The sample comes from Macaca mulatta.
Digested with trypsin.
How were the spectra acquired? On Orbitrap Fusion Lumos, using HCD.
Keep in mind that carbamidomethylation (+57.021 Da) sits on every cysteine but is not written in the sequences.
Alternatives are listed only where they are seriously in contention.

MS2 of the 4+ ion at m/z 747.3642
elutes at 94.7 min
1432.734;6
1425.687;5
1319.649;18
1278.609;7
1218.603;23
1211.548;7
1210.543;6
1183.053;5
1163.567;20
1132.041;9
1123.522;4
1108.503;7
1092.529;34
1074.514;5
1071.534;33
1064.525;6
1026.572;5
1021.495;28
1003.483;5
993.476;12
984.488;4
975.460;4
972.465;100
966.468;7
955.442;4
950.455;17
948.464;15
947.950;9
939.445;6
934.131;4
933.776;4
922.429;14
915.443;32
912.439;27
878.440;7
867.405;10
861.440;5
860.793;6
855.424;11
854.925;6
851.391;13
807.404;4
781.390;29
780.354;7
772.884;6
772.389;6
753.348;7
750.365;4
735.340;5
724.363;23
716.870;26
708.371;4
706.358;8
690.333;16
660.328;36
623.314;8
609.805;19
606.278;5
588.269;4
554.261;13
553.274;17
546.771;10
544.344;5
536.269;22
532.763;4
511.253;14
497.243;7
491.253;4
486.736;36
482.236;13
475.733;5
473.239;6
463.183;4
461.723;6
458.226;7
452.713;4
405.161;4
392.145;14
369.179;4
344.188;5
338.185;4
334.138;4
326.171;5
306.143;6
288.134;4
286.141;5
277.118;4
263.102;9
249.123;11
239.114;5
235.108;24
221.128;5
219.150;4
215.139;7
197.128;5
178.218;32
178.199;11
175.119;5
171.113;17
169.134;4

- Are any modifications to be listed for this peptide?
  Yes. Mods: deamidation on N13.

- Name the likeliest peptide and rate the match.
  AVDTVHTPEAAAN(deam)FELTFVGPQHAGSYR
Match confidence: 98%

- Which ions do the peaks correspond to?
  b2+ = 171.113, y1+ = 175.119, internal LT-H2O = 197.128, internal LT = 215.139, internal TF-CO = 221.128, internal N(deam)F-CO = 235.108, internal HT = 239.114, internal TF = 249.123, internal N(deam)F = 263.102, internal FE = 277.118, b3+ = 286.141, internal AN(deam)F = 334.138, y2+ = 338.185, b4-H2O+ = 369.179, internal N(deam)FE = 392.145, y8++ = 458.226, internal AN(deam)FE = 463.183, b9++ = 475.733, y4+ = 482.236, y9++ = 486.736, internal FELT = 491.253, b10++ = 511.253, y10++ = 536.269, b11++ = 546.771, y5+ = 553.274, y11++ = 609.805, b6+ = 623.314, y12++ = 660.328, y6+ = 690.333, b7-H2O+ = 706.358, y13++ = 716.870, b7+ = 724.363, y14-H2O++ = 772.389, y14-NH3++ = 772.884, y14++ = 781.390, y15++ = 854.925, y15++ isotope = 855.424, y16++ = 912.439, y8+ = 915.443, y26+++ = 939.445, y17++ = 947.950, b9+ = 950.455, y9-NH3+ = 955.442, y9+ = 972.465, b10-H2O+ = 1003.483, b10+ = 1021.495, y10+ = 1071.534, b11-H2O+ = 1074.514, b11+ = 1092.529, y21-NH3++ = 1123.522, y21++ = 1132.041, b12+ = 1163.567, y11+ = 1218.603, b13+ = 1278.609, y12+ = 1319.649, y13+ = 1432.734

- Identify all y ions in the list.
  y1, y2, y4, y5, y6, y8, y9, y10, y11, y12, y13, y14, y15, y16, y17, y21 and y26.

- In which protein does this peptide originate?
  Alpha-1-B glycoprotein (A1BG, F7FJQ0), residues 495 to 522 (shared; other genes: 1).

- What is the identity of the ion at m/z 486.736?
  At m/z 486.736 the ion is y9++, which denotes the last 9 residues (GPQHAGSYR), charge 2+.

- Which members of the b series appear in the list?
  b2, b3, b6, b7, b9, b10, b11, b12 and b13.